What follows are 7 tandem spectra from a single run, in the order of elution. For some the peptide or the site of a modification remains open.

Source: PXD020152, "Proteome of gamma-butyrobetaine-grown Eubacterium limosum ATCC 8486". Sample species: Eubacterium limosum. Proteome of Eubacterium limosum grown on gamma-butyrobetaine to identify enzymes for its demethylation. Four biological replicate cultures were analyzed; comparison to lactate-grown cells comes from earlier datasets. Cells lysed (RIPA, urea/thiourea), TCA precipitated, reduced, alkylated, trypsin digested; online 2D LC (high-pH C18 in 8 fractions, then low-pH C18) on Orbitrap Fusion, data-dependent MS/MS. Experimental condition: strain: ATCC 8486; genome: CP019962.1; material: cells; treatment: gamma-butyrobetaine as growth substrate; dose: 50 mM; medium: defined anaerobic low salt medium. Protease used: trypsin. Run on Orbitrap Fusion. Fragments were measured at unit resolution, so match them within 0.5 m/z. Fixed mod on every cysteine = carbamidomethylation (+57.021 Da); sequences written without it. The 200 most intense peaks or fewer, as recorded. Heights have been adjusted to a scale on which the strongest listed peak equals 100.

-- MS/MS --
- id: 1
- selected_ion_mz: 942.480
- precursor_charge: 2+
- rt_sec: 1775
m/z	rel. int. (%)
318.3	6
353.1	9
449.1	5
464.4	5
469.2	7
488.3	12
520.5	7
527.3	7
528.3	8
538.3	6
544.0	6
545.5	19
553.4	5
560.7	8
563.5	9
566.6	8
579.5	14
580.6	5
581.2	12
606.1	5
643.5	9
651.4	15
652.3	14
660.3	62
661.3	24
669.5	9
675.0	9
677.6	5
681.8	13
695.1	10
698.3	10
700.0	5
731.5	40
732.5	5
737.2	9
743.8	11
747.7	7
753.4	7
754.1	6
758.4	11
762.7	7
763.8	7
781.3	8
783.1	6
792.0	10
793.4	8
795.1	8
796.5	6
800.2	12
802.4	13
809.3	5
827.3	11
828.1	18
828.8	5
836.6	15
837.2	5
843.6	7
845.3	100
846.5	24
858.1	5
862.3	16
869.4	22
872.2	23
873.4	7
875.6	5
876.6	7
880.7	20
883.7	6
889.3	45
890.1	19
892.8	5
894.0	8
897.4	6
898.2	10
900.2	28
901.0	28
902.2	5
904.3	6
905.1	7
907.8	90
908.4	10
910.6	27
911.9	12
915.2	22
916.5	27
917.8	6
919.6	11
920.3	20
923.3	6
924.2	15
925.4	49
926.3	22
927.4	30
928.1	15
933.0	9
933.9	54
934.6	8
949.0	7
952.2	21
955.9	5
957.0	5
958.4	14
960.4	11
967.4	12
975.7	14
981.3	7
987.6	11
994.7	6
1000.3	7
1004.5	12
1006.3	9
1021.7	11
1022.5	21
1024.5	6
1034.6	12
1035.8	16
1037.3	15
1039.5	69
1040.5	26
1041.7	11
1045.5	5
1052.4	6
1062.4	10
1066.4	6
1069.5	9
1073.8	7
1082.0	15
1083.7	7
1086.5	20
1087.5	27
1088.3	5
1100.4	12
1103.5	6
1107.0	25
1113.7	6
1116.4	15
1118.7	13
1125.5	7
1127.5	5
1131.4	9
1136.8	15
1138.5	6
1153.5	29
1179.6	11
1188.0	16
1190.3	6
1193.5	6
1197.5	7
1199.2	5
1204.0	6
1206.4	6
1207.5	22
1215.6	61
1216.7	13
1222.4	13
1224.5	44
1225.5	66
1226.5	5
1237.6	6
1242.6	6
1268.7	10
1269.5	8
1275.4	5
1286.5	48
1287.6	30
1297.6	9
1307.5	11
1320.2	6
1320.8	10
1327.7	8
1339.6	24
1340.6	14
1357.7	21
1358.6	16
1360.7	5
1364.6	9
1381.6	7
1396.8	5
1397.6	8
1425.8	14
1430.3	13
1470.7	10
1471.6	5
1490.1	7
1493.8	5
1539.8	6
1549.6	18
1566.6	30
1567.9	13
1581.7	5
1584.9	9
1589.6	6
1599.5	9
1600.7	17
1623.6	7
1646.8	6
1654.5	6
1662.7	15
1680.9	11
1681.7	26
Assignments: y5 (488.3); y6-NH3 (528.3); b6-NH3 (581.2); y7 (660.3); y7 isotope (661.3); y8 (731.5); y8 isotope (732.5); b8-NH3 (781.3); y9 (845.3); b9-H2O (908.4); y10 (958.4); b10 (1039.5); b10 isotope (1040.5); y11 (1086.5); a11 (1125.5); b11 (1153.5); y12-H2O (1197.5); b12-NH3 (1207.5); y12 (1215.6); y12 isotope (1216.7); b12 (1224.5); y13 (1286.5); y13 isotope (1287.6); b13 (1339.6); y14 (1357.7); y14 isotope (1358.6); y15 (1470.7); y15 isotope (1471.6); b16-NH3 (1549.6); b16 (1566.6); y16-H2O (1581.7); b17-H2O (1662.7)
Candidate peptides:
* NGIELAAEQINAN[+0.9840]GGINGK (95%)
Mods: deamidation on N13
Intensity explained: 29%
Backbone bonds with an ion: 12 of 18
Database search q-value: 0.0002
Observed mass: 1882.945 Da

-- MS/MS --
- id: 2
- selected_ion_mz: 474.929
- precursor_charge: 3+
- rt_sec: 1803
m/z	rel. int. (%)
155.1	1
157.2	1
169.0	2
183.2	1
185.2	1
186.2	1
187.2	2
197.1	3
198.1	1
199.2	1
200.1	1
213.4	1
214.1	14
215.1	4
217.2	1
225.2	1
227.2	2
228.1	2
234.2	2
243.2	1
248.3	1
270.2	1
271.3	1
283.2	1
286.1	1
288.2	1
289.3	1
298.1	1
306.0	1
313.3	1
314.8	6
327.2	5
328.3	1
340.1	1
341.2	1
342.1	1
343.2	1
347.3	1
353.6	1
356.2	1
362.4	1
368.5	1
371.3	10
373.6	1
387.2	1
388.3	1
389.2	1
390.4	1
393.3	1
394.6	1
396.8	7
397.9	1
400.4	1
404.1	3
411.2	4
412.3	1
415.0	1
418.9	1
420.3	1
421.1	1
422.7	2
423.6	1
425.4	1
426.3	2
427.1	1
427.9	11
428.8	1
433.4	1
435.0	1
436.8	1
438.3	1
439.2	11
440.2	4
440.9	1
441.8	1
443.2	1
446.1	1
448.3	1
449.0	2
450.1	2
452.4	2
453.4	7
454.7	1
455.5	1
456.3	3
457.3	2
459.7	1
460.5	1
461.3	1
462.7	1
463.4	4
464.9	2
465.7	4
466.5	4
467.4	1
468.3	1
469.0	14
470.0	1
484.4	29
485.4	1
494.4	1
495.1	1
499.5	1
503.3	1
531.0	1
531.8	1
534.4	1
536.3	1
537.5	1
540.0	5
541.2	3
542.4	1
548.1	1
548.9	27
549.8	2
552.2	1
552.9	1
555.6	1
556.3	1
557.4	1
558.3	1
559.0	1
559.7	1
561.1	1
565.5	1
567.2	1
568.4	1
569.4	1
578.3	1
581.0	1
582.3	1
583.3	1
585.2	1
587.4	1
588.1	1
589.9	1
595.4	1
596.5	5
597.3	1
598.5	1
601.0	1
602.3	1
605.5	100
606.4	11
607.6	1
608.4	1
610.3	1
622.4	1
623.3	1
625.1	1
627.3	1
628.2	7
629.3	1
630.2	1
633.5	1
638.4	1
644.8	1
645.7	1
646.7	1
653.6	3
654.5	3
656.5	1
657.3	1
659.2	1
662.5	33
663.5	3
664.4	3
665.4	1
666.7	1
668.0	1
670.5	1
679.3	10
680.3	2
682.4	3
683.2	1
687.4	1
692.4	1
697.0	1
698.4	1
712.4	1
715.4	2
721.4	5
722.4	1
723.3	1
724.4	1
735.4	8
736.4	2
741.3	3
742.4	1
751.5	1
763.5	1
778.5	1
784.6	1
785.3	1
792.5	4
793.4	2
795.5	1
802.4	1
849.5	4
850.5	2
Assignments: b2-NH3 (197.1); b2 (214.1); b3 (327.2); y6 2+ (371.3); y3 (426.3); y7 2+ (427.9); b4-NH3 (439.2); b4-NH3 isotope (440.2); b4 (456.3); p-H2O 3+ (469.0); y8 2+ (484.4); y9 2+ (548.9); y10 2+ (605.5); y5 (628.2); y5 isotope (629.3); y11 2+ (662.5); b6 (682.4); b6 isotope (683.2); y6 (741.3); y6 isotope (742.4)
Candidate peptides:
* VNLELILSN[+0.9840]HNR (75%)
* VNLELILSNHN[+0.9840]R (20%)
These differ only in where the modification sits.
Observed mass: 1421.765 Da

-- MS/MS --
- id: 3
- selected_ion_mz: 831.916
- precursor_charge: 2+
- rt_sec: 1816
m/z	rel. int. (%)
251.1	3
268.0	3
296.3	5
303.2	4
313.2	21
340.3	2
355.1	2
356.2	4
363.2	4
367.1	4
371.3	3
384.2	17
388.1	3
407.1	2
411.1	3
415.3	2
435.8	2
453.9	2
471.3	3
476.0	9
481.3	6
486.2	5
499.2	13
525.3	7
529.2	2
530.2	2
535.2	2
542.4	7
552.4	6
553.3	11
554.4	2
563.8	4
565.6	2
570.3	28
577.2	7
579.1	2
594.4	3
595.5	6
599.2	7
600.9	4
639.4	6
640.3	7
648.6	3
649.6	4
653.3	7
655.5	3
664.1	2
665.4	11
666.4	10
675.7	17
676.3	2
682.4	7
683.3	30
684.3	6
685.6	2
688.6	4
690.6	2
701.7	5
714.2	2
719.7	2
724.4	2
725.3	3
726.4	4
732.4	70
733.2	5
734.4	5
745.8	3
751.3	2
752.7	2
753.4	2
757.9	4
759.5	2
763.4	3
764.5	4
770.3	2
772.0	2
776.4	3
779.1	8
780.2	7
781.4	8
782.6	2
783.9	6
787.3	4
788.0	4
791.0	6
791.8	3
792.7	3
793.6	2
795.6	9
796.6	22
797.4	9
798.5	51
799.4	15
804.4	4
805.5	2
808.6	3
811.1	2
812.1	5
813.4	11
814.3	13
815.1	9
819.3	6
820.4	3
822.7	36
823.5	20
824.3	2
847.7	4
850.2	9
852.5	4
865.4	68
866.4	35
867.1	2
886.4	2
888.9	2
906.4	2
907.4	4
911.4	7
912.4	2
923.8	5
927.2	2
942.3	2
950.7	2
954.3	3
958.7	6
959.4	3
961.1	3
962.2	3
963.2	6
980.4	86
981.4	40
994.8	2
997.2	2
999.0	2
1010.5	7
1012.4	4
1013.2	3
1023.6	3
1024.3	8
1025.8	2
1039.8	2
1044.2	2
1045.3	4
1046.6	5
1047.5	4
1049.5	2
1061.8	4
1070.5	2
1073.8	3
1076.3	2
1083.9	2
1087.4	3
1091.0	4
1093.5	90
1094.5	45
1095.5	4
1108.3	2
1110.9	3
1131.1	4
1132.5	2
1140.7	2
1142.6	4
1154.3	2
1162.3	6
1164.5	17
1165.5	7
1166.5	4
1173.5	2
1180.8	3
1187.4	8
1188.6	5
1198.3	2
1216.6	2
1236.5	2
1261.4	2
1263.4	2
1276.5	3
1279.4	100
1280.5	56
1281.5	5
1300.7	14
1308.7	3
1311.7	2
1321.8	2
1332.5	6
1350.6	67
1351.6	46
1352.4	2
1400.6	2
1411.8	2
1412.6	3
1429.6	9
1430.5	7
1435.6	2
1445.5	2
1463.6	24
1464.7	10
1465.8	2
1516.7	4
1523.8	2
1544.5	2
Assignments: b3 (313.2); a4 (356.2); y3 (363.2); b4-NH3 (367.1); b4 (384.2); a5 (471.3); y4 (476.0); b5-H2O (481.3); b5 (499.2); b6-NH3 (553.3); b6-NH3 isotope (554.4); b6 (570.3); y5 (639.4); b7-H2O (665.4); y12 2+ (675.7); b7 (683.3); b7 isotope (684.3); y13 2+ (732.4); b8-NH3 (781.4); b8-NH3 isotope (782.6); y14 2+ (796.6); b8 (798.5); b8 isotope (799.4); p-H2O 2+ (822.7); y7 (865.4); y7 isotope (866.4); y8 (980.4); y8 isotope (981.4); y9 (1093.5); y9 isotope (1094.5); y10 (1164.5); y10 isotope (1165.5); b11 (1187.4); b11 isotope (1188.6); y11 (1279.4); y11 isotope (1280.5); b12 (1300.7); y12 (1350.6); y12 isotope (1351.6); b13-NH3 (1412.6); b13 (1429.6); b13 isotope (1430.5); y13 (1463.6); y13 isotope (1464.7); b14 (1516.7)
Candidate peptides:
* AQIAN[+0.9840]ALDPEYLESK (99%)
Mods: deamidation on N5
Intensity explained: 66%
Backbone bonds with an ion: 13 of 14
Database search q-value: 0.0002
Observed mass: 1661.817 Da

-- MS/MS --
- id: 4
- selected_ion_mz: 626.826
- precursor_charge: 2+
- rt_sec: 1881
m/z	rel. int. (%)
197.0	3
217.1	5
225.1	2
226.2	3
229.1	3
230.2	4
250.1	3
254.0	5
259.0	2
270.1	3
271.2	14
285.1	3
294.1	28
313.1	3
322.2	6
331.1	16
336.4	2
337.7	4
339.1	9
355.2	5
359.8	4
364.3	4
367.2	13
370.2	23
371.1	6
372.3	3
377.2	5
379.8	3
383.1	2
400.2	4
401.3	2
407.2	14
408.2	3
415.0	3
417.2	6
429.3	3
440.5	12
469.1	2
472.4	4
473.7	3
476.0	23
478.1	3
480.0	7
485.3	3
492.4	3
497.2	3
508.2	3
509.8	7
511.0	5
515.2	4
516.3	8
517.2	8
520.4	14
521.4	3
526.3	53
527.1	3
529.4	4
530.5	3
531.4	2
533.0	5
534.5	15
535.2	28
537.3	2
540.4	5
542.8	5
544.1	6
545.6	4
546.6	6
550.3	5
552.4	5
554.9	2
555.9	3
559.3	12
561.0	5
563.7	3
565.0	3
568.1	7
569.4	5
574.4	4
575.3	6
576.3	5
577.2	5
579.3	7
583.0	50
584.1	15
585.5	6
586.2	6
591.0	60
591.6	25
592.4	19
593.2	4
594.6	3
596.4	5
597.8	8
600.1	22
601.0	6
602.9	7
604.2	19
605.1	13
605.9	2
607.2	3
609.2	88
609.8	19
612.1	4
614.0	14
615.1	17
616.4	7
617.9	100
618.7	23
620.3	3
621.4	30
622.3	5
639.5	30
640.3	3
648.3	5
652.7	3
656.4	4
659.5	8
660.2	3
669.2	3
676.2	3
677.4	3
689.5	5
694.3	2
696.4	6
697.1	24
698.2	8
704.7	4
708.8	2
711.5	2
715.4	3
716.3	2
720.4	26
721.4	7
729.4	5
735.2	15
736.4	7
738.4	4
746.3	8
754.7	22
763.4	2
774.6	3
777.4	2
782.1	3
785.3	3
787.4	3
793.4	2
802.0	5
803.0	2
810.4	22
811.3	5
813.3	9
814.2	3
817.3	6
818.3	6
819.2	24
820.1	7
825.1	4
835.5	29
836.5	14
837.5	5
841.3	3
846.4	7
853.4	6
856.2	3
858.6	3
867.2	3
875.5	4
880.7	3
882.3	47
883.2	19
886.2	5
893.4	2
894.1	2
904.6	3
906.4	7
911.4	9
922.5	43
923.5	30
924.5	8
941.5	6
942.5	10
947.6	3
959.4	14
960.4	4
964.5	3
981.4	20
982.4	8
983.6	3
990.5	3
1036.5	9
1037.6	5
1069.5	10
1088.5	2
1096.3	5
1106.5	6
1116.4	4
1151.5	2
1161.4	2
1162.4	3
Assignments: b2 (217.1); y2 (294.1); b3-H2O (313.1); b3 (331.1); b4-H2O (400.2); y3 (407.2); y3 isotope (408.2); b5-H2O (515.2); y4 (520.4); y4 isotope (521.4); b6-NH3 (615.1); p-H2O 2+ (617.9); y5 (621.4); y5 isotope (622.3); y6 (720.4); y6 isotope (721.4); y7 (835.5); y7 isotope (836.5); b8 (846.4); y8 (922.5); y8 isotope (923.5); b9-NH3 (942.5); b9 (959.4); b9 isotope (960.4); y9 (1036.5); y9 isotope (1037.6); b10-H2O (1088.5); b10 (1106.5)
Candidate peptides:
* TN[+0.9840]NSDVTLIFK (85%)
* TNN[+0.9840]SDVTLIFK (15%)
These differ only in where the modification sits.
Mods: deamidation on N2
Intensity explained: 25%
Backbone bonds with an ion: 9 of 10
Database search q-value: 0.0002
Species: Eubacterium limosum
Observed mass: 1251.637 Da

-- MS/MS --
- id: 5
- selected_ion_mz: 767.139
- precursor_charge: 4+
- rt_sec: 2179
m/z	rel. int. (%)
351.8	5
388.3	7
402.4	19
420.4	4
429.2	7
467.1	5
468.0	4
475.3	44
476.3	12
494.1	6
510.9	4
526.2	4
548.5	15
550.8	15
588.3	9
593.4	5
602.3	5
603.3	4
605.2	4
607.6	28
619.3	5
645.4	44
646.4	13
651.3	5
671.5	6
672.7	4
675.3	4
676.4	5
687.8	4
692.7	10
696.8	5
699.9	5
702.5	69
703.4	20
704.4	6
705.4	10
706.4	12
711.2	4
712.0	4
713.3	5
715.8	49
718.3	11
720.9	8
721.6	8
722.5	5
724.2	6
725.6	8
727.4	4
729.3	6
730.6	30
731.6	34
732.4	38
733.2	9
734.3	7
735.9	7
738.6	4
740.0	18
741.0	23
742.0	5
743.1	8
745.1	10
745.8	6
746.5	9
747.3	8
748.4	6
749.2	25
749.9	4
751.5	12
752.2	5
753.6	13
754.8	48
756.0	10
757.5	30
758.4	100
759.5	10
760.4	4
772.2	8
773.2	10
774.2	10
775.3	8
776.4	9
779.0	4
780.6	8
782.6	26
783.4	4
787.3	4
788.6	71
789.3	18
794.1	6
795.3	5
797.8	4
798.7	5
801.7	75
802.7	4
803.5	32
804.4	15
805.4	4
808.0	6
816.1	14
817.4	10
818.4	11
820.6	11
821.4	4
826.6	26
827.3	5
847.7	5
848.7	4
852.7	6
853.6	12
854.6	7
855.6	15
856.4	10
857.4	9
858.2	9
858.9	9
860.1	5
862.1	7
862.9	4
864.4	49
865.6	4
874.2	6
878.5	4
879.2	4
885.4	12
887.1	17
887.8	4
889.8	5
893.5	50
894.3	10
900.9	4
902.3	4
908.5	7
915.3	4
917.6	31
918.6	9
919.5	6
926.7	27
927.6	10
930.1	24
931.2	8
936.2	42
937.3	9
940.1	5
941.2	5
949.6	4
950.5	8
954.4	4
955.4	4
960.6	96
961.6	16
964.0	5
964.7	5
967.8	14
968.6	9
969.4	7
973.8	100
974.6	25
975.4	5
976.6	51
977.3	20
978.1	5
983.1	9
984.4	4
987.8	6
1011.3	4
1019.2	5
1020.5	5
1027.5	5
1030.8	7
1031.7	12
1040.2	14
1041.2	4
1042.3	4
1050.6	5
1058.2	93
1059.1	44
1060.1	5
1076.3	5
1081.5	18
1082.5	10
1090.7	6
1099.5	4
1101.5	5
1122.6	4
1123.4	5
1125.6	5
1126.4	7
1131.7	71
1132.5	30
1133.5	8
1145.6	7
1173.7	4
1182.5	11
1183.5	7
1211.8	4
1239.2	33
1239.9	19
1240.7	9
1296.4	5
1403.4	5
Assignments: y3 (388.3); y8 2+ (402.4); y4 (475.3); y4 isotope (476.3); b10 2+ (550.8); y5 (588.3); b5 (602.3); y6 (645.4); y6 isotope (646.4); y7 (702.5); y7 isotope (703.4); y13 2+ (740.0); b19 3+ (754.8); b20 3+ or y14-H2O 2+ (788.6); y8 (803.5); y8 isotope (804.4); b23 3+ (864.4); b8 (885.4); b24 3+ (893.5); y16 2+ (926.7); y9 (950.5); b26 3+ (973.8); b17 2+ (976.6); y17 2+ (983.1); y18 2+ (1040.2); b18 2+ (1058.2); b19 2+ (1131.7); b22 2+ (1239.2)
Candidate peptides:
* TSHYIGIITNIEEDHLDYFTGGLSQIK selected as M+1 (99%)
Mods: none
Intensity explained: 34%
Backbone bonds with an ion: 15 of 26
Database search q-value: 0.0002
Species: Eubacterium limosum
Observed mass: 3064.527 Da (M+1 peak)

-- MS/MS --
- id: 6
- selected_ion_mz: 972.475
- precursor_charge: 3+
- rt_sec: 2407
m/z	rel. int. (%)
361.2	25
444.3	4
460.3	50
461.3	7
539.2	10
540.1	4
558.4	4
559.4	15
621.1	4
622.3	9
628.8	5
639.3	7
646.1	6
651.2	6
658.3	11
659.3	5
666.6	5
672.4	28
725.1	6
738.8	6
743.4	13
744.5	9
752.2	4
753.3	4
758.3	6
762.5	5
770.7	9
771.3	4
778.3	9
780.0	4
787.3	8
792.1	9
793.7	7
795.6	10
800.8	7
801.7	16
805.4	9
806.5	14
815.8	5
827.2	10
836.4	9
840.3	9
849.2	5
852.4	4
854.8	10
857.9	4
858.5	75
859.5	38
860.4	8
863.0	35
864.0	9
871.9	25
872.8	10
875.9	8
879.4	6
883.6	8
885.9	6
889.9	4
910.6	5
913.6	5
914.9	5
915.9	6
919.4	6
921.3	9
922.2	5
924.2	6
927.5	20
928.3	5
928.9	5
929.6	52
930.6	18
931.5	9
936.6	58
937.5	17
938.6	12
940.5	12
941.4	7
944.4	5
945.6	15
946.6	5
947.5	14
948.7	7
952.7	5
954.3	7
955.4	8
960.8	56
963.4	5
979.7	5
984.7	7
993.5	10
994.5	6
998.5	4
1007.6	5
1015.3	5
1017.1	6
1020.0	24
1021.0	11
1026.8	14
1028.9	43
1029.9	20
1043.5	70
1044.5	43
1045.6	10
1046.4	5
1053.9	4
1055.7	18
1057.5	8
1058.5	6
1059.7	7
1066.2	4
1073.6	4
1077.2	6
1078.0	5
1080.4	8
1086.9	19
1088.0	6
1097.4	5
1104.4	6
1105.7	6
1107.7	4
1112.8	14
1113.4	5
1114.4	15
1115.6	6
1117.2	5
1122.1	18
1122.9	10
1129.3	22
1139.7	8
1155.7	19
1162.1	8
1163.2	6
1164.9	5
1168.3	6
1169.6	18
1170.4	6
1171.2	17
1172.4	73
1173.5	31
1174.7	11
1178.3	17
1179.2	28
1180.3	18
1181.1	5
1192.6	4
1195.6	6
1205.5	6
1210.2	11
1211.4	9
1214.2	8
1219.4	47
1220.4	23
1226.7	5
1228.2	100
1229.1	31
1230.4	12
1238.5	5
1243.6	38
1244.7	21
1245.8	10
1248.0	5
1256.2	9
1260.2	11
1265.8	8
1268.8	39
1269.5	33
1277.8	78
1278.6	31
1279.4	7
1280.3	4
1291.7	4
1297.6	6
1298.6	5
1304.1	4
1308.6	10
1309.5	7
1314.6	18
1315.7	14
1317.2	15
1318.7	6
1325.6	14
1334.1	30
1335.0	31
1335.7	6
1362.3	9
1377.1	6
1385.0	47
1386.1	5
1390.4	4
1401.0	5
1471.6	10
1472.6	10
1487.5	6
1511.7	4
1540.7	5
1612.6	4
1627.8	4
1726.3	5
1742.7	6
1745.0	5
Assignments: y3 (361.2); b4 (444.3); y4 (460.3); y4 isotope (461.3); b5-H2O (539.2); b5-H2O isotope (540.1); y5 (559.4); y12 2+ (622.3); b6 or y13 2+ (658.3); y6 (672.4); y7 (743.4); b13 2+ (800.8); b7 (805.4); b14 2+ (836.4); y8 (858.5); y8 isotope (859.5); b15-H2O 2+ (863.0); b15 2+ (871.9); b16-H2O 2+ (927.5); y9 (929.6); y9 isotope (930.6); b16 2+ (936.6); b8-H2O (947.5); b17 2+ (993.5); b18-H2O 2+ (1020.0); b18 2+ (1028.9); y10 (1043.5); y10 isotope (1044.5); y19 2+ (1055.7); b9 (1080.4); b19 2+ (1086.9); b20 2+ (1122.1); y20 2+ (1129.3); b21-H2O 2+ (1169.6); y11 (1172.4); y11 isotope (1173.5); y12-NH3 (1226.7); b22 2+ (1228.2); y12 (1243.6); y12 isotope (1244.7); b23-H2O 2+ (1268.8); b23 2+ (1277.8); b11 (1308.6); b11 isotope (1309.5); y13 (1314.6); y13 isotope (1315.7); b24 2+ (1334.1); b25 2+ (1385.0); b12 (1471.6); b12 isotope (1472.6); b15 (1742.7)
Candidate peptides:
* EKDAITFCDDIYEAAENADALVVLTK selected as M+1 (99%)
Mods: only the fixed ones
Intensity explained: 51%
Backbone bonds with an ion: 19 of 25
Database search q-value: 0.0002
Observed mass: 2914.403 Da (M+1 peak)

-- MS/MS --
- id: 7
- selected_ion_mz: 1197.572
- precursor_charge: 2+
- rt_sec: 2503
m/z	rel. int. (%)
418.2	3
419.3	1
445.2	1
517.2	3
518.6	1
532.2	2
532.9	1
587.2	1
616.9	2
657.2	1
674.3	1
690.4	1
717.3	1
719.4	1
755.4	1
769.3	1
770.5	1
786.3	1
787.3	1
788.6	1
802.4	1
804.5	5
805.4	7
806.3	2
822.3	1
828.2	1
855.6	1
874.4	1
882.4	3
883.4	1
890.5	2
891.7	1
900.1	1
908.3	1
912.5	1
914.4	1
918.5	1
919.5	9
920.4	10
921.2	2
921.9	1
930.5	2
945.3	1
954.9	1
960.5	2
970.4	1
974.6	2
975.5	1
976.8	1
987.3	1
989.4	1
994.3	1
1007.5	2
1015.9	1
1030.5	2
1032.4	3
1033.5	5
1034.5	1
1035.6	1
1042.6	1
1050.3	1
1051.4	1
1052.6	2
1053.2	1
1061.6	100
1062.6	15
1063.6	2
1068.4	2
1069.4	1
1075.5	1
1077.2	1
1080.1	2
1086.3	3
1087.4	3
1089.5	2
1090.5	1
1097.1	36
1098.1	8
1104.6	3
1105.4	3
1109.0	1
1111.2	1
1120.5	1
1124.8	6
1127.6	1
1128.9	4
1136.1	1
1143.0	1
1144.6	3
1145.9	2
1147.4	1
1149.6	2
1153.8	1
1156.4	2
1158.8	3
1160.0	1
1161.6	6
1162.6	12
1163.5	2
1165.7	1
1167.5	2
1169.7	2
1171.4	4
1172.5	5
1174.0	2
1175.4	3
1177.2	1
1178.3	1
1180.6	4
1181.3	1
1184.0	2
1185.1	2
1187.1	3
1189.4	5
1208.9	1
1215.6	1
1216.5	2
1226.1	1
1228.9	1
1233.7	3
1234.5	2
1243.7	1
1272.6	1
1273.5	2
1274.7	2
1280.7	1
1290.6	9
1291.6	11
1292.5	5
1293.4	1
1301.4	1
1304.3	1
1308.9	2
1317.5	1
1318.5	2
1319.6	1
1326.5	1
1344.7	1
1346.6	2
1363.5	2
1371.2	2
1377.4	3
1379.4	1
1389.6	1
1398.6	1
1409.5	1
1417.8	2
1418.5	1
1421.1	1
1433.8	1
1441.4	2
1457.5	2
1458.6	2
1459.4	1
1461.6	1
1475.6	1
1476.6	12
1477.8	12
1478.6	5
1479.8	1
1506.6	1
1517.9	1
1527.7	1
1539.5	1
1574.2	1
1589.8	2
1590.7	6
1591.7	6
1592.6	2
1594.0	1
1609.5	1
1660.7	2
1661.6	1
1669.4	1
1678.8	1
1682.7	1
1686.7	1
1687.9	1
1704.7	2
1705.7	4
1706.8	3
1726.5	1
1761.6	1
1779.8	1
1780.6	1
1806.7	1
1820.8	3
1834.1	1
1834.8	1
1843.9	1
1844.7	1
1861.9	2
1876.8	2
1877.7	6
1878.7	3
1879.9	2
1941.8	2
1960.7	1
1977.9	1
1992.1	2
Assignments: y4 (418.2); y4 isotope (419.3); y5 (517.2); y8 (804.5); b8 (805.4); b8 isotope (806.3); y9 (919.5); y10 (1032.4); b10 (1104.6); y11-NH3 (1144.6); y11 (1161.6); b11 (1233.7); b11 isotope (1234.5); y12 (1290.6); y13 (1476.6); y13 isotope (1477.8); b14 (1590.7); b14 isotope (1591.7); y15 (1704.7); b17 (1877.7); b17 isotope (1878.7)
Candidate peptides:
* TTAPFGDDLWEQ[+0.9840]IDSTVVEAAK (80%)
* anything else (20%)
Observed mass: 2393.129 Da